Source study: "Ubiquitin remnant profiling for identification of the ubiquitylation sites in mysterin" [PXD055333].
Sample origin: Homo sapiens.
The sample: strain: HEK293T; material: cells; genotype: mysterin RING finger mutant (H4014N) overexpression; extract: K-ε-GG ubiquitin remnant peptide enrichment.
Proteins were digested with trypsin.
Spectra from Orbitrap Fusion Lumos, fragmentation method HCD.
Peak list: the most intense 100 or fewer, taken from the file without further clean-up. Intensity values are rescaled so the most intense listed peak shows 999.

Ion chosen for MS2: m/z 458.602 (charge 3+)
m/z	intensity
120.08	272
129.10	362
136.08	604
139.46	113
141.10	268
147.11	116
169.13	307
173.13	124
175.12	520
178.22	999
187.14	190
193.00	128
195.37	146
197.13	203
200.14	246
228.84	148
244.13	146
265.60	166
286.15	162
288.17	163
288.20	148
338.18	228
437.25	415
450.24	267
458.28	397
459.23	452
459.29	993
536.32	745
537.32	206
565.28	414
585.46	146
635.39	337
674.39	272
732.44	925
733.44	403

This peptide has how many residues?
The peptide is 11 residues long.

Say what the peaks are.
y1 +R 175.12 | y2 +Y 338.18 | y3 +V 437.25 | y4 +V 536.32 | y5 +V 635.39 | y6 +P 732.44 | internal PV-28 169.13 | internal PV 197.13 | Y immonium 136.08 | y4 13C 537.32 | y6 13C 733.44

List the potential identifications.
#1 IGQTK(gg)PVVVYR (confidence 0.99)

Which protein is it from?
Lymphoid-specific helicase (HELLS, Q9NRZ9), residues 711 to 721.